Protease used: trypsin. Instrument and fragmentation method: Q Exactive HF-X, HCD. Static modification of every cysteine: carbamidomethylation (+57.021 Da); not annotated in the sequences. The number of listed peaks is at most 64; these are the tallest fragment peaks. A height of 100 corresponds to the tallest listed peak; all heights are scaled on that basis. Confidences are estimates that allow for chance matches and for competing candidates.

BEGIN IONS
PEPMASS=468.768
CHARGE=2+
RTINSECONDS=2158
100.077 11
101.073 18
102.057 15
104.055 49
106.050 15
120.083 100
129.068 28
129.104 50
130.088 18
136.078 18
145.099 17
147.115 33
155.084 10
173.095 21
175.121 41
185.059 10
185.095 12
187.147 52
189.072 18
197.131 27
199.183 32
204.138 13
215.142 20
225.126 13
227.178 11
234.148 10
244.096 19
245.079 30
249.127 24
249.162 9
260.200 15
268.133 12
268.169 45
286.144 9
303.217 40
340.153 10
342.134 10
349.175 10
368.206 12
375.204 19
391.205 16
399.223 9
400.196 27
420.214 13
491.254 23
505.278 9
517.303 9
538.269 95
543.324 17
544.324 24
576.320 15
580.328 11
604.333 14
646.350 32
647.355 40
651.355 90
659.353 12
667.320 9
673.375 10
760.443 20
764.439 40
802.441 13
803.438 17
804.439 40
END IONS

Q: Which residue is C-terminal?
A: Arginine (R).

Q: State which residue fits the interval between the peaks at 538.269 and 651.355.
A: gap=113.086; residue=leucine or isoleucine (L/I); residue mass=113.084

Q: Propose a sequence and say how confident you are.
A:
1. ATIIYAER (very high, 99%)

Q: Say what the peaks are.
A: 102.057 is imm E; 136.078 is imm Y; 145.099 is a2; 155.084 is b2-H2O; 173.095 is b2; 175.121 is y1; 268.169 is b3-H2O; 375.204 is y3; 538.269 is y4; 544.324 is b5-H2O; 651.355 is y5; 764.439 is y6

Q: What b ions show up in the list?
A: b2.

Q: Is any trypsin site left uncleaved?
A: No, none.

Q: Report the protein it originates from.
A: Rpn family recombination-promoting nuclease/putative transposase (RAK27_08395, A0AAW9JYG4, Carnobacterium maltaromaticum), residues 241 to 248.